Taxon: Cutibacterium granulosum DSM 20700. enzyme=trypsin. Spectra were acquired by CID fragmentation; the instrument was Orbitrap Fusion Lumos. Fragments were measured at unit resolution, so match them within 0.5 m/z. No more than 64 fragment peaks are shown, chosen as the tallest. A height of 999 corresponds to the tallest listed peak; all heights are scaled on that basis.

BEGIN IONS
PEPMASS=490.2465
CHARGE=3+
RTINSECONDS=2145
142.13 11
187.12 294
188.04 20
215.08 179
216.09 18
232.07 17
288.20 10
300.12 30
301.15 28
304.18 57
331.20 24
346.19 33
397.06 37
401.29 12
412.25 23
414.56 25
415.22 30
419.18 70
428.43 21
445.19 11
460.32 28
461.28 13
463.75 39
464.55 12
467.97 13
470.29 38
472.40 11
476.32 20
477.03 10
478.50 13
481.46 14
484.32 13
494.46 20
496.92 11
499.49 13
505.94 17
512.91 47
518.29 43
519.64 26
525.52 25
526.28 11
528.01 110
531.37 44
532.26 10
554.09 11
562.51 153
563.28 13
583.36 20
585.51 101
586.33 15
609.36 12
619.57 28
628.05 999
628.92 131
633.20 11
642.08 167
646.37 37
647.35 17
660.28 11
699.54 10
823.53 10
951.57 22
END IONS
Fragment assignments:
- 187.12: a2
- 215.08: b2
- 304.18: y2
- 346.19: b3
- 412.25: b7++
- 419.18: y3
- 476.32: b8++
- 512.91: y8++
- 518.29: y4
- 562.51: y9++
- 583.36: b10++
- 628.05: y10++
- 646.37: y5
- 647.35: y5 iso1
- 951.57: b8
Top candidate: DVMVHIQQVDER
Confidence: confident, 99%
Chemical formula: C61H101N19O21S | Monoisotopic mass: 1467.7140 Da | Intensity explained: 61% | Bond coverage: 7 of 11 | From protein: Ribosomal silencing factor RsfS (rsfS, U1FA50) | Taxon: Cutibacterium granulosum | Neutral mass: 1467.718 Da | Residues whose order the peaks leave open: D1-V2, H5-Q7, E11-R12